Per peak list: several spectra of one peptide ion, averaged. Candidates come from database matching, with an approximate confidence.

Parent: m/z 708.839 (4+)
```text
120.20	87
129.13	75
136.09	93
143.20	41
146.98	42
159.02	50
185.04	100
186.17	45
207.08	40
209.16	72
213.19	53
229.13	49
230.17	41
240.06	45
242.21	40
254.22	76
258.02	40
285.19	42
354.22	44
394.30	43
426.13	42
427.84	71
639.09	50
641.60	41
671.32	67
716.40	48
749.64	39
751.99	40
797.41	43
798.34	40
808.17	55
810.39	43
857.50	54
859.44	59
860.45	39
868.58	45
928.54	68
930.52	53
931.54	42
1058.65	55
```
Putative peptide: AHYDALADAVADPAANVEGLAAEASEYK (90%)
Chemical formula: C123H186N32O45 | Monoisotopic mass: 2831.3250 Da | Share of listed intensity explained: 25% | Bond coverage: 7 of 27 | Stretches of unproven order: A1-H2, Y3-L6, A7-D8, V10-D12, P13-L20, A22-K28
Fragment ions: 136.09 [Y immonium], 209.16 [b2], 354.22 [b3-H2O], 671.32 [b6], 797.41 [y7], 810.39 [y16^2], 857.50 [b8], 868.58 [y8], 928.54 [b9]

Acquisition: Species: Zea mays. Acquired with HCD fragmentation. Fragment m/z values are accurate only to about 0.5.